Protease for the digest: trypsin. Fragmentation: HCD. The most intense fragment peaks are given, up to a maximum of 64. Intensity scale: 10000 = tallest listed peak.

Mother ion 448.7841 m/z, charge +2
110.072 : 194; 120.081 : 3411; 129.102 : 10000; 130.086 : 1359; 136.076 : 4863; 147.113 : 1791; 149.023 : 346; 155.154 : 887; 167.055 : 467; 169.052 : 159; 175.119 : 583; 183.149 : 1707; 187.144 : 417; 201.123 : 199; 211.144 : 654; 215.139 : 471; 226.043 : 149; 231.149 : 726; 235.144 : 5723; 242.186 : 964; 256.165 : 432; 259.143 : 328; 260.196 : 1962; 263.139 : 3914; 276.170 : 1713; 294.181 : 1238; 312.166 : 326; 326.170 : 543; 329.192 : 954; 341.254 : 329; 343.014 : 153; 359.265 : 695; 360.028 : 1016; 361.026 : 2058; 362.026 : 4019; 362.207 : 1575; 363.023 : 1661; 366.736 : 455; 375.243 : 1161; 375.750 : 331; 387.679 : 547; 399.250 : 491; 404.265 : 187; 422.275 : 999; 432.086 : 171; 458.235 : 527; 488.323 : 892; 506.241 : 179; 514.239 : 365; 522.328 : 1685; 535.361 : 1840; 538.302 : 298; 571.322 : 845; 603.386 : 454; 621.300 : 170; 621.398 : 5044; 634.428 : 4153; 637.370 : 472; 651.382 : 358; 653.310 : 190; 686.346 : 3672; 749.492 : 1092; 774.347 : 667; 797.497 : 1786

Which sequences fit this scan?
VYVLKFK 0.99

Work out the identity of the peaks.
imm(F) = 120.08; y1-H2O = 129.10; y1-NH3 = 130.09; imm(Y) = 136.08; y1 = 147.11; a2 = 235.14; b2 = 263.14; y2-H2O = 276.17; y2 = 294.18; int(VLK) = 341.25; b3 = 362.21; y6++ = 399.25; y3-H2O = 404.27; y3 = 422.28; int(VLKF) = 488.32; y4 = 535.36; b5 = 603.39; y5 = 634.43; y6 = 797.50

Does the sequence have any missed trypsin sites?
The chain stayed uncut after K5, which makes 1.

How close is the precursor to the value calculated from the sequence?
Compared with the calculated m/z (448.7838), the error amounts to +0.6 ppm.